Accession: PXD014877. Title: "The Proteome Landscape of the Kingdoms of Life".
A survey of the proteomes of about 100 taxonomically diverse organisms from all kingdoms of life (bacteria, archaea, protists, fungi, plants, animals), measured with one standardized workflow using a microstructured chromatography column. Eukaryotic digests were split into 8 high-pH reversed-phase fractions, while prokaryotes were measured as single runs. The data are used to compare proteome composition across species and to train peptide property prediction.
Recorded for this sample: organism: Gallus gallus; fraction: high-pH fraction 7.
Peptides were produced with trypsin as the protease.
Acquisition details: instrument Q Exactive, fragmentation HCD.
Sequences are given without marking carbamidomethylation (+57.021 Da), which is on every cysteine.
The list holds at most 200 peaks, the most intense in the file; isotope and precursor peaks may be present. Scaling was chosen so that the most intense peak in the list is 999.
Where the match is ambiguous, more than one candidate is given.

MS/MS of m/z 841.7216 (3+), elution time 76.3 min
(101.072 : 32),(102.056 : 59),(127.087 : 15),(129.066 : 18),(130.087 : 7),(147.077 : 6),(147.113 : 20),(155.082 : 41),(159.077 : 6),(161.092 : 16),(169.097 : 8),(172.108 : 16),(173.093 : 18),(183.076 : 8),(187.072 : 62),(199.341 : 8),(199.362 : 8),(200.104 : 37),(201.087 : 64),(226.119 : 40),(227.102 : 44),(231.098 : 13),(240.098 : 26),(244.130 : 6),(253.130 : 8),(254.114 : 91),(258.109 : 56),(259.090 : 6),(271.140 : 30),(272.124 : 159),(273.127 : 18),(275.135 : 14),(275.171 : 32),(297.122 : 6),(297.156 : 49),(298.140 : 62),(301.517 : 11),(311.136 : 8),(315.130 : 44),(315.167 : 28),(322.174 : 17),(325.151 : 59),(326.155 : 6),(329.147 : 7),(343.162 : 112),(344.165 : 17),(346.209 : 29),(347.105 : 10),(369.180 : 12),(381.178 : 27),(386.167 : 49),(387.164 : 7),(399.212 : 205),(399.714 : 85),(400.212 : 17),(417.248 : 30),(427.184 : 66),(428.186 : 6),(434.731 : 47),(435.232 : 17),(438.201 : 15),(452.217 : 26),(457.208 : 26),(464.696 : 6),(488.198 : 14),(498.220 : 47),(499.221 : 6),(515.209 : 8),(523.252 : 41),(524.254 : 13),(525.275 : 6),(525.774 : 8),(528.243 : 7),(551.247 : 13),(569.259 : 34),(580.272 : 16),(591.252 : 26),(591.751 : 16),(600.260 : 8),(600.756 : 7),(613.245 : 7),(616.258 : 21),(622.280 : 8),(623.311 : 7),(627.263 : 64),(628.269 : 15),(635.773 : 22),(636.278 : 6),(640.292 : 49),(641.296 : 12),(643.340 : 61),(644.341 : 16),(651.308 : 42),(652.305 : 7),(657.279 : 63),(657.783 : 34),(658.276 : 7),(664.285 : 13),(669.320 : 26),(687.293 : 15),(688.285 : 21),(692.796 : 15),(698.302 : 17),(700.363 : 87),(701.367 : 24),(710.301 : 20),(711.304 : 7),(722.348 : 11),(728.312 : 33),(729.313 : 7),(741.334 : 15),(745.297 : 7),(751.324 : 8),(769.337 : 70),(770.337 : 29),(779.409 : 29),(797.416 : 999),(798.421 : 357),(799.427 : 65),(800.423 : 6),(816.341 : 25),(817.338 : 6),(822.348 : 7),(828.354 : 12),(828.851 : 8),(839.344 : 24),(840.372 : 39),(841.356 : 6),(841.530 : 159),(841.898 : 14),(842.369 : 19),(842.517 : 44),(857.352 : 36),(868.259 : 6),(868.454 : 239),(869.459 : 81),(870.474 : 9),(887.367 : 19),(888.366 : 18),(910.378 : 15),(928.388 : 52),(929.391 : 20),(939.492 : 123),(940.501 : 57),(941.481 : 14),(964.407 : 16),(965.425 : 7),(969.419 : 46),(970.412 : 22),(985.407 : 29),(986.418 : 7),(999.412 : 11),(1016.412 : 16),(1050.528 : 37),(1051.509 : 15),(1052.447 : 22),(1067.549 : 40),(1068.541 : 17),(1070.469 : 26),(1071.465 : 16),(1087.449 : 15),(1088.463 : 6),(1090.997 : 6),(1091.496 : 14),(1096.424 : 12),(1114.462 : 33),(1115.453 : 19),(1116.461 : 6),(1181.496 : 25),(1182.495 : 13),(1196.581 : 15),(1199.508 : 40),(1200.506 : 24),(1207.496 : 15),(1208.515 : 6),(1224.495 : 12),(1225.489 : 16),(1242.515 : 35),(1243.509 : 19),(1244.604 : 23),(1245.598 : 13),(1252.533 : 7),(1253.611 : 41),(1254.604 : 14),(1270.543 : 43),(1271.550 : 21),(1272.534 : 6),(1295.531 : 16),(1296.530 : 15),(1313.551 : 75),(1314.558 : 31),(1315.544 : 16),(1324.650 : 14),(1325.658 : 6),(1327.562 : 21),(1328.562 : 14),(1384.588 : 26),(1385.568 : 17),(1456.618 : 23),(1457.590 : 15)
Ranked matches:
* EAAAPEAEAETEAGEQAAPGPEAAGAK [99%]
PTMs: none
Formula: C104H163N29O44
Calculated mass: 2522.1409 Da
Precursor error: +0.8 ppm
Explained intensity: 74%
Bond coverage: 21 of 26
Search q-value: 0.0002
Protein match: ATP-dependent RNA helicase (DDX18, A0A8V0ZNU6)
Protein's organism: Gallus gallus
Residues the ladder does not order: E1-A2, P5-E6, A9-E10, P21-E22, G25-A26
Peaks accounted for: imm(Q) at 101.072 | a1 at 102.056 | PG-CO internal at 127.087 | AG internal at 129.066 | y1-NH3 at 130.087 | y1 at 147.113 | PG internal at 155.082 | GE-CO internal at 159.077 | AP internal at 169.097 | QA-CO internal at 172.108 | a2 at 173.093 | b2-H2O at 183.076 | GE internal at 187.072 | QA internal at 200.104 | b2 at 201.087 | APG internal at 226.119 | PE internal at 227.102 | ET internal at 231.098 | EQ-H2O internal at 240.098 | a3 at 244.130 | b3-H2O at 254.114 | EQ internal at 258.109 | QAA internal at 271.140 | b3 at 272.124 | b3+i at 273.127 | y3 at 275.171 | GEQ-H2O internal at 297.122 | AAPG internal at 297.156 | APE internal at 298.140 | EQA-H2O internal at 311.136 | GEQ internal at 315.130 | a4 at 315.167 | y7^2 at 322.174 | b4-H2O at 325.151 | b4-H2O+i at 326.155 | EQA internal at 329.147 | b4 at 343.162 | b4+i at 344.165 | y4 at 346.209 | AAPE internal at 369.180 | PGPE internal at 381.178 | AGEQ internal at 386.167 | y9^2 at 399.212 | y9^2+i at 399.714 | y9^2+2i at 400.212 | y5 at 417.248 | PEAE internal at 427.184 | PEAE internal+i at 428.186 | y10^2 at 434.731 | y10^2+i at 435.232 | PGPEA internal at 452.217 | PEAEA internal at 498.220 | PEAEA internal+i at 499.221 | PGPEAA internal at 523.252 | PGPEAA internal+i at 524.254 | y12-H2O^2 at 525.275 | b6-H2O at 551.247 | b6 at 569.259 | b7-H2O at 622.280 | PEAEAE internal at 627.263 | PEAEAE internal+i at 628.269 | b7 at 640.292 | b7+i at 641.296 | y7 at 643.340 | y7+i at 644.341 | y8 at 700.363 | y8+i at 701.367 | b8-H2O at 751.324 | b8 at 769.337 | b8+i at 770.337 | y9-H2O at 779.409 | y9 at 797.416 | y9+i at 798.421 | y9+2i at 799.427 | y9+3i at 800.423 | y10 at 868.454 | y10+i at 869.459 | y11 at 939.492 | y11+i at 940.501 | b10 at 969.419 | y12-NH3 at 1050.528 | b11-H2O at 1052.447 | y12 at 1067.549 | b11 at 1070.469 | b11+i at 1071.465 | y23^2 at 1090.997 | y23^2+i at 1091.496 | b12-H2O at 1181.496 | b12-H2O+i at 1182.495 | y13 at 1196.581 | b12 at 1199.508 | b12+i at 1200.506 | b13-H2O at 1252.533 | y14 at 1253.611 | y14+i at 1254.604 | b13 at 1270.543 | b13+i at 1271.550 | y15 at 1324.650 | y15+i at 1325.658 | b14 at 1327.562 | b14+i at 1328.562 | b15 at 1456.618